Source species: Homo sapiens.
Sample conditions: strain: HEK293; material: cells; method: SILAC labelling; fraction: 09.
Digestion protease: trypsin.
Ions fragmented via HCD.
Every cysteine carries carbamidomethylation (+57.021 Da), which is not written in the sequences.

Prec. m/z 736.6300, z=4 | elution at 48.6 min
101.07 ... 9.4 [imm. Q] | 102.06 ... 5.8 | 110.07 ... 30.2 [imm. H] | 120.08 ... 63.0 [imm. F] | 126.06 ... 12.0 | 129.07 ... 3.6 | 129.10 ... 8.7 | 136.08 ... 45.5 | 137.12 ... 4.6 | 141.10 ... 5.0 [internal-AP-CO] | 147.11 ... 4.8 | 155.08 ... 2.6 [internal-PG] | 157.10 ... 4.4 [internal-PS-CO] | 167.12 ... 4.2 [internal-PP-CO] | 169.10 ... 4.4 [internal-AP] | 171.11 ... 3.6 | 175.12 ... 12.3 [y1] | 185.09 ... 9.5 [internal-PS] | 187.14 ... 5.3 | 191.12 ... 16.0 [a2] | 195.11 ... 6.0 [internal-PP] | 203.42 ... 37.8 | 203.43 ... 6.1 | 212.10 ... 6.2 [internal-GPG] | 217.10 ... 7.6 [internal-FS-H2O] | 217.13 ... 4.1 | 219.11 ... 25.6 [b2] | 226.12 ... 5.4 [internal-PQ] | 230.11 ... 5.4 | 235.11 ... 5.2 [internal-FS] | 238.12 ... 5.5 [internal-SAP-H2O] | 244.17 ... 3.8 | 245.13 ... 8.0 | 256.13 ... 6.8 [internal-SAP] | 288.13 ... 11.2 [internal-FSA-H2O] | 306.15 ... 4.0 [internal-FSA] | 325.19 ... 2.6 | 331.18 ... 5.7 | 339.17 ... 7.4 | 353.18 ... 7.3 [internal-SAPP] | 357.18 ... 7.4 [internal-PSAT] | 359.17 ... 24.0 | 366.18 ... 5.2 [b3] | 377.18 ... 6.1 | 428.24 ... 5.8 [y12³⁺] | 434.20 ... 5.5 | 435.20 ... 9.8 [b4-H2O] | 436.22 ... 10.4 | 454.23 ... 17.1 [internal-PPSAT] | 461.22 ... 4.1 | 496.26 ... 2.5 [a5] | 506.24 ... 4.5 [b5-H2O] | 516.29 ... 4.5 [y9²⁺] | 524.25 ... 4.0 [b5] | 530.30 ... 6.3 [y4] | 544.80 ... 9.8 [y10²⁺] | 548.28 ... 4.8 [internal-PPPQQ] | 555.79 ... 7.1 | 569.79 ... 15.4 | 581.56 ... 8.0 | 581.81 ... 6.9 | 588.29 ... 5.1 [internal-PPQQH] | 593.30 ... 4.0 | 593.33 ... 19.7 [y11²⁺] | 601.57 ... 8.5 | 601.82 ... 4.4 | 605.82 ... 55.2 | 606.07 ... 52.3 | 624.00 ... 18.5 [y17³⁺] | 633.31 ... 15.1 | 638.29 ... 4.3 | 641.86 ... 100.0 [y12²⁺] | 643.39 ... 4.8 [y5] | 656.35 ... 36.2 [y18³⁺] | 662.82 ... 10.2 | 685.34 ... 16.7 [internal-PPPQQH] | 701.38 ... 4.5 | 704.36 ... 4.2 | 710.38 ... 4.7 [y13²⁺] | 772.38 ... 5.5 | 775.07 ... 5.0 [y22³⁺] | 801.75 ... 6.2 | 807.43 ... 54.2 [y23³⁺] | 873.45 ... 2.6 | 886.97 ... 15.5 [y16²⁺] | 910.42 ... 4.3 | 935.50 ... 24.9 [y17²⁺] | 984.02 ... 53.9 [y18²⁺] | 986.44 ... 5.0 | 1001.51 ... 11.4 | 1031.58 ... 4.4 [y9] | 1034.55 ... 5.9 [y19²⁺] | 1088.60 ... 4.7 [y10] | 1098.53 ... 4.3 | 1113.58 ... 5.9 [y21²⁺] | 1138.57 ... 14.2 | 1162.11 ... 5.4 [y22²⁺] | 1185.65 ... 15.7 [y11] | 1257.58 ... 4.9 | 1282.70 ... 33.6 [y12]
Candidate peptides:
* AFFSAPPSATPPPQQHPPGPGPHLQNLR, probability 99%
Molecular formula: C135H199N39O36; Calculated mass: 2942.4940 Da; Precursor mass error: -1.1 ppm; Explained intensity: 61%; Bond coverage: 17 of 27; Source protein: Protein PAT1 homolog 1 (PATL1, Q86TB9); Position in protein: 317-344; Residues whose order the peaks leave open: A1-F2, S4-A5, S8-A9, P13-Q15, P20-H23, Q25-L27